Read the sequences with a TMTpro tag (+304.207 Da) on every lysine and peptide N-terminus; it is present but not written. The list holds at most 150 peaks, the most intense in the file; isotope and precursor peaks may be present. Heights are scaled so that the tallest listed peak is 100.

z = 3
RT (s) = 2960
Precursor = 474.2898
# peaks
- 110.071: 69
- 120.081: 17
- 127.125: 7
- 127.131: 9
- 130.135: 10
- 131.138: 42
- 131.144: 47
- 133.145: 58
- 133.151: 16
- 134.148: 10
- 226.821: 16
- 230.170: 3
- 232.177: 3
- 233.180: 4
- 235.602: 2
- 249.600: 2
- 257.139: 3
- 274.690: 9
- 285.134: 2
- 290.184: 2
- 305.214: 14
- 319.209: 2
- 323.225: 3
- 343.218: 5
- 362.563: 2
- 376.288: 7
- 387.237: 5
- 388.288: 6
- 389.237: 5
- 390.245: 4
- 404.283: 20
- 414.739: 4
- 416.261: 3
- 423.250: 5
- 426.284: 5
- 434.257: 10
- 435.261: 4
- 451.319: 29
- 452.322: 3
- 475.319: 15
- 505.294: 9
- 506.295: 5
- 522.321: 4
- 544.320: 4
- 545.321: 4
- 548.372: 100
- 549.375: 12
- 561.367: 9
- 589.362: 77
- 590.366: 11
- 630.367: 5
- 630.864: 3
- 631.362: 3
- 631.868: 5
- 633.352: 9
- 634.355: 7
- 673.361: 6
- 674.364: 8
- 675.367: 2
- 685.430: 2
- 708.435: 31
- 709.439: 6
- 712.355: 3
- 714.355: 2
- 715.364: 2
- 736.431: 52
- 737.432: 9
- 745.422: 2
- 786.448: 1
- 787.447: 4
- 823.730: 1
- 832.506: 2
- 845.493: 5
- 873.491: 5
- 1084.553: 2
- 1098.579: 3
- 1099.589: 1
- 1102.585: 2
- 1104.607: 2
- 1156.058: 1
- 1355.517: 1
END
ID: VANFHPK - almost certain, 99%
Chemical formula: C54[13C]14H107N13[15N]4O15; Calculated mass: 1419.8484 Da; Precursor error: -0.6 ppm; Intensity explained: 77%; Bond coverage: 5 of 6; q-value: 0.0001; Taxon: Bdellovibrio bacteriovorus; Stretches of unproven order: A2-N3
Assignments: immonium H 110.071 | immonium F 120.081 | reporter 127.125 | reporter 127.131 | reporter 130.135 | reporter 131.138 | reporter 131.144 | reporter 133.145 | reporter 133.151 | reporter 134.148 | int(FH-CO) 257.139 | y2 2+ 274.690 | int(FH) 285.134 | whole tag 305.214 | y3 2+ 343.218 | a1 376.288 | b1 404.283 | y1 451.319 | y1 iso1 452.322 | y2 548.372 | y2 iso1 549.375 | a3 561.367 | b3 589.362 | b3 iso1 590.366 | y3 685.430 | a4 708.435 | a4 iso1 709.439 | b4 736.431 | b4 iso1 737.432 | y4 832.506 | a5 845.493 | b5 873.491
Probable second peptide in the scan: EAQIEQQLR/3 at m/z 473.60, with y3 416.261 | b2 505.294 | y4 544.320 | b3 633.352 | y5 673.361 | y6 786.448

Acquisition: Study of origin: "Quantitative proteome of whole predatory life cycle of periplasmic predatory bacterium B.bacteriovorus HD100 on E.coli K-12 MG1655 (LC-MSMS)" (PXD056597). This one is from Bdellovibrio bacteriovorus HD100. The peptides result from digestion with trypsin. Data were collected on Orbitrap Fusion Lumos.